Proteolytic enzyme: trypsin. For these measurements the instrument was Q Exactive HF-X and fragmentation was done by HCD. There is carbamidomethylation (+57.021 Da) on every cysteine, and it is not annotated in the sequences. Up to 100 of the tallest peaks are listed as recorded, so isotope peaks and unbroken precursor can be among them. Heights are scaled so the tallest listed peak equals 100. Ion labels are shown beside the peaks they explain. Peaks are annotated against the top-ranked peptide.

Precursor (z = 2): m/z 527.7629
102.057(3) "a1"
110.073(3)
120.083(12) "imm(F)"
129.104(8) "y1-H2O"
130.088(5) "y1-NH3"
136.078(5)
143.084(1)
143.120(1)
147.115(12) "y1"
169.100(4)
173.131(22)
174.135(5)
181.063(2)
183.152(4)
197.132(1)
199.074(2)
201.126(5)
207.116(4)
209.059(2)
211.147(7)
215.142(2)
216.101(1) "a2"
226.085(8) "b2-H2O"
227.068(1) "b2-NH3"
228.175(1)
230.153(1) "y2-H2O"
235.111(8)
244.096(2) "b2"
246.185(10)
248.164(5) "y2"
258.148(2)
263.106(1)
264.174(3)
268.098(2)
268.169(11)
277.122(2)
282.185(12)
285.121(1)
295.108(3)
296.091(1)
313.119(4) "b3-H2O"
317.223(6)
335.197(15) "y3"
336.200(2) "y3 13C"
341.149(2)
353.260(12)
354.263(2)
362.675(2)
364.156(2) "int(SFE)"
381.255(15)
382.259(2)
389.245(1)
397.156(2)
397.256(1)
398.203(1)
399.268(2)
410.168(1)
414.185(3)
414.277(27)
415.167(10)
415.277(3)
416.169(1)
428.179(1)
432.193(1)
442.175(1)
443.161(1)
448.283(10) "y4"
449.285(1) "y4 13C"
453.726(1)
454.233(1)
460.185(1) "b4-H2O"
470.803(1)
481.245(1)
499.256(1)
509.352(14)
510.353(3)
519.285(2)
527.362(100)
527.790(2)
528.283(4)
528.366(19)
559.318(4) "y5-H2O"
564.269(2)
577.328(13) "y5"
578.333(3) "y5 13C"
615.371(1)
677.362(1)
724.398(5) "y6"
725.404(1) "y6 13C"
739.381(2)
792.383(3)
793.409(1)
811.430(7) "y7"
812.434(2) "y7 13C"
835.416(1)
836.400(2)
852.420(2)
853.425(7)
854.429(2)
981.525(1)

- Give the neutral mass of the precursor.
  In daltons, 1053.511, from (m/z − 1.00728) × 2.

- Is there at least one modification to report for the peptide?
  None.

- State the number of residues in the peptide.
  A total of 9 residues.

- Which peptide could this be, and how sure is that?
  ENSFEISTK
Confidence in the match: secure